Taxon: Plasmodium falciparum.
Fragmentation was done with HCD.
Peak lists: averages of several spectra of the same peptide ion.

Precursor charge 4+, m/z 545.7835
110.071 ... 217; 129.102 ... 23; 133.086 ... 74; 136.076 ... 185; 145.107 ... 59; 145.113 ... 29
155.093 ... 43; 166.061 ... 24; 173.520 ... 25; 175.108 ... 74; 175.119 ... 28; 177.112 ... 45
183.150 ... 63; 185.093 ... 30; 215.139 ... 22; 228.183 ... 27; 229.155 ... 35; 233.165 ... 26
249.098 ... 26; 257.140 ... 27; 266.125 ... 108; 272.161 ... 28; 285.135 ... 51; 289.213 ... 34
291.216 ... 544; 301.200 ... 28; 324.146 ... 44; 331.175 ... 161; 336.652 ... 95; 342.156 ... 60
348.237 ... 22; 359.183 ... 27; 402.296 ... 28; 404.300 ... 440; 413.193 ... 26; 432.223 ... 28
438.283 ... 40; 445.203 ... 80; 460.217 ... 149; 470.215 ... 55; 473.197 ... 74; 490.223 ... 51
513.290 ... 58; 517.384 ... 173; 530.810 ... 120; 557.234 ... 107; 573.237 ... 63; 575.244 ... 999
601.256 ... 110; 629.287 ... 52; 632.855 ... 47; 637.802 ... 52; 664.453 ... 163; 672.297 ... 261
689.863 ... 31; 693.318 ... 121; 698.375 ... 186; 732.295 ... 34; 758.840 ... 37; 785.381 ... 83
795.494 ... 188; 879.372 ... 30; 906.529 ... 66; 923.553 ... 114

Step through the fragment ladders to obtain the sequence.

The precursor ion (m/z 545.7835, charge 4+) has a neutral mass of 2179.105 Da.

The y series is read from the C-terminus and starts from water plus a proton (19.018):
y1 291.216: +272.198 = K(+144.10)
y2 404.300: +113.084 = L/I
y3 517.384: +113.084 = L/I
y4 664.453: +147.069 = F
y5 795.494: +131.041 = M
y6 923.553: +128.059 = Q
MH+ exceeds the last y ion by 1256.56, corresponding to a gap, left open

b-ion ladder, read starting at the N-terminus, from a single proton (1.007):
b? 331.175: +330.168 = tentatively W, or A + D, or E + G, after taking off the terminal +144.10, order unknown
b? 460.217: +129.042 = E
b? 575.244: +115.027 = D
b? 672.297: +97.053 = P
b? 785.381: +113.084 = L/I

Between the cleavages of b 785.381 and y 923.553, by the precursor mass: 472.19 = a gap, left open

Partial sequence: (330.168 Da)EDPL(472.19 Da)QMFLLK[iTRAQ4plex]. Each L may be isoleucine.

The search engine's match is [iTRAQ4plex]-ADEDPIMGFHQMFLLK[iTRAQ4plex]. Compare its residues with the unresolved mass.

The gap of 330.168 is [iTRAQ4plex]-AD, calculated 330.166.
The gap of 472.19 is MGFH, calculated 472.189.
Peptide mass: 2179.105 Da (calculated).

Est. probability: 99%
Ion assignments: 575.244 = b4 | 291.216 = y1 | 404.300 = y2 | 672.297 = b5 | 110.071 = H immonium | 795.494 = y5 | 698.375 = y10++ | 517.384 = y3 | 664.453 = y4 | 331.175 = b2 | 460.217 = b3 | 693.318 = b11++ | 530.810 = y7++ | 923.553 = y6 | 266.125 = internal HQ | 557.234 = b4-H2O | 785.381 = b6 | 473.197 = internal MGFH | 906.529 = y6-NH3 | 342.156 = internal GFH | 145.107 = intact tag | 470.215 = internal GFHQ | 629.287 = b10++ | 285.135 = internal FH | 632.855 = y9++ | 758.840 = b12++ | 689.863 = y10-NH3++ | 432.223 = a3 | 257.140 = internal FH-CO | 413.193 = internal FHQ